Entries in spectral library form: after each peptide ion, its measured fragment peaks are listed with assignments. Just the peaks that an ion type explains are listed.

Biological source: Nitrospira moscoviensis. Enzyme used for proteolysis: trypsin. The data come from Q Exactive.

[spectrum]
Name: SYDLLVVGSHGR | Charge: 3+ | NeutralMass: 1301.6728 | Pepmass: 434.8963
#1 110.071 <31> immonium H
#2 112.087 <10> immonium R-NH3
#3 136.075 <47> immonium Y
#4 158.091 <11> y1-NH3
#5 175.118 <53> y1
#6 201.122 <33> int. DL-CO
#7 223.106 <100> a2
#8 227.175 <9> int. LL
#9 229.118 <31> int. DL
#10 232.139 <17> y2
#11 251.101 <9> b2
#12 279.095 <9> int. YD
#13 306.663 <15> y6^2
#14 342.203 <12> int. DLL
#15 513.251 <34> y5
#16 612.318 <43> y6
#17 711.381 <24> y7
Conf.: firm

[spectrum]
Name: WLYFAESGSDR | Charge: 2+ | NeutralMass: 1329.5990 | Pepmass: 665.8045
#1 120.080 <14> immonium F
#2 136.075 <25> immonium Y
#3 159.091 <57> immonium W
#4 175.118 <46> y1
#5 272.174 <100> a2
#6 283.142 <26> int. YF-CO
#7 300.169 <41> b2
#8 311.138 <8> int. YF
#9 434.197 <7> y4
#10 463.230 <6> b3
#11 521.228 <30> y5
#12 650.270 <19> y6
#13 721.307 <42> y7
#14 868.374 <50> y8
#15 1031.437 <68> y9
Conf.: firm

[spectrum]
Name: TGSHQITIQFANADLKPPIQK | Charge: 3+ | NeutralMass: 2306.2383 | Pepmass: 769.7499
#1 186.086 <9> int. AN
#2 258.144 <9> y2-NH3
#3 301.112 <5> int. NAD
#4 354.178 <5> b7-H2O^2
#5 383.167 <5> b4
#6 436.256 <9> int. PPIQ
#7 454.263 <12> int. DLKP
#8 474.747 <5> b9-H2O^2
#9 483.752 <6> b9^2
#10 485.307 <7> y4
#11 511.224 <18> b5
#12 582.358 <100> y5
#13 624.306 <14> b6
#14 707.345 <16> b7-H2O
#15 710.453 <9> y6
#16 725.356 <16> b7
#17 820.426 <10> b8-H2O
#18 823.536 <5> y7
#19 838.439 <14> b8
#20 938.560 <10> y8
#21 966.496 <25> b9
#22 1009.595 <5> y9
#23 1123.642 <7> y10
#24 1194.681 <6> y11
Conf.: firm

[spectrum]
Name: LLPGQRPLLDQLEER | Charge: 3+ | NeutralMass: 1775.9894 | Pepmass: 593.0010
#1 175.118 <28> y1
#2 199.180 <59> a2
#3 227.174 <13> b2
#4 304.159 <28> y2
#5 433.203 <10> y3
#6 517.612 <9> y13^3
#7 546.287 <14> y4
#8 649.376 <8> int. PGQRPL
#9 657.323 <7> y5-NH3
#10 674.343 <26> y5
#11 718.874 <7> y12-NH3^2
#12 727.388 <43> y12^2
#13 767.403 <10> y13-NH3^2
#14 775.913 <100> y13^2
#15 789.370 <16> y6
#16 1112.585 <14> y9
Conf.: firm